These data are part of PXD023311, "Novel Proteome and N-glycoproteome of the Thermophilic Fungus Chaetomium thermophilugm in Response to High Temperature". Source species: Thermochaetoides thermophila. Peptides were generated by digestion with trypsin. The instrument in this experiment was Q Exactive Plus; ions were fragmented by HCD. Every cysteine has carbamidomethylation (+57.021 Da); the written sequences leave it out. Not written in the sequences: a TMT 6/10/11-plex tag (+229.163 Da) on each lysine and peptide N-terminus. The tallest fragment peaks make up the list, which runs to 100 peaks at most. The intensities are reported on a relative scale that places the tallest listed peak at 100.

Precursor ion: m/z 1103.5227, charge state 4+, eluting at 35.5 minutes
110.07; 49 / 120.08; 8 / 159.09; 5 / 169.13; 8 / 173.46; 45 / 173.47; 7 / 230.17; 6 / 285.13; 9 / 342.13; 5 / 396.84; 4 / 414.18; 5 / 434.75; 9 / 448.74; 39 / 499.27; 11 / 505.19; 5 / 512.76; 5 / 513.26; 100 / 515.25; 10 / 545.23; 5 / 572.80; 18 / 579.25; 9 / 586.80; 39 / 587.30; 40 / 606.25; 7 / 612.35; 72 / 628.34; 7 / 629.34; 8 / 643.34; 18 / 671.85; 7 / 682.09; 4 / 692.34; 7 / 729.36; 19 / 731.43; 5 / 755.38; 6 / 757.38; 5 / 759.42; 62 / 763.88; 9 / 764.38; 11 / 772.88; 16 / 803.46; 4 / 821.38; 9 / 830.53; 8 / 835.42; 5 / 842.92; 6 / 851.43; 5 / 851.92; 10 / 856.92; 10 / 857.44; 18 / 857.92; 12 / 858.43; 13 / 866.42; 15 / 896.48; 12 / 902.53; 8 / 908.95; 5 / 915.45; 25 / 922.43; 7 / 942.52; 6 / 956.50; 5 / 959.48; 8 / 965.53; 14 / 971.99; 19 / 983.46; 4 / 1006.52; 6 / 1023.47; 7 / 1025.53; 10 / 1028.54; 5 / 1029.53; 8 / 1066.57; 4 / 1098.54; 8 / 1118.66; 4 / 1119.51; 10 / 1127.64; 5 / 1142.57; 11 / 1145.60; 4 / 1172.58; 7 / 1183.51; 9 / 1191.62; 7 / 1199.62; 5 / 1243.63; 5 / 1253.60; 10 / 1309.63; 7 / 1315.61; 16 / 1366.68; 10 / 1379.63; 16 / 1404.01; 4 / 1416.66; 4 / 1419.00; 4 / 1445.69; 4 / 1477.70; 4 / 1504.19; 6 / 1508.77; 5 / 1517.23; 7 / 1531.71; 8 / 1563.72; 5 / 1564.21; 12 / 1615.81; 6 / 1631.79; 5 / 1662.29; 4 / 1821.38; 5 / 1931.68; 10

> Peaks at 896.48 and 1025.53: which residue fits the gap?
The difference is 129.05, which corresponds to glutamate (E), residue mass 129.04.

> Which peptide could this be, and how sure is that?
GPIDFHEFIGDSWVILFSHPEDYTPVCTTELGEM(ox)AR
Certainty: secure

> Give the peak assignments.
immonium H: 110.07
immonium F: 120.08
immonium W: 159.09
cleaved tag: 230.17
int(FH): 285.13
int(PED): 342.13
int(FHE): 414.18
b6++: 448.74
int(PEDY): 505.19
b7++: 513.26
y5-CH4SO: 515.25
y5: 579.25
b8++: 586.80
b8++ iso1: 587.30
b4: 612.35
y6-CH4SO: 628.34
b9++: 643.34
b10++: 671.85
y6: 692.34
b11++: 729.36
a5: 731.43
y7-CH4SO: 757.38
b5: 759.42
b12-H2O++: 763.88
b12-H2O++ iso1: 764.38
b12++: 772.88
y7: 821.38
b13-H2O++: 856.92
y8-CH4SO: 858.43
b6: 896.48
b14++: 915.45
y8: 922.43
y9-CH4SO: 959.48
b15++: 971.99
y9: 1023.47
b7: 1025.53
b16++: 1028.54
y10-CH4SO: 1119.51
b18++: 1145.60
b8: 1172.58
y10: 1183.51
y12: 1379.63
y25-CH4SO++: 1445.69
y25++: 1477.70
y27-CH4SO++: 1531.71
y27++: 1563.72
y27++ iso1: 1564.21
Further peaks fit a co-eluting peptide: QFGQLVGEFQGMQHQIAQAYTEICAAR/3 at m/z 1104.21, with b5 803.46, b6 902.53, y8 983.46, y11 1253.60, y12 1366.68, y14 1631.79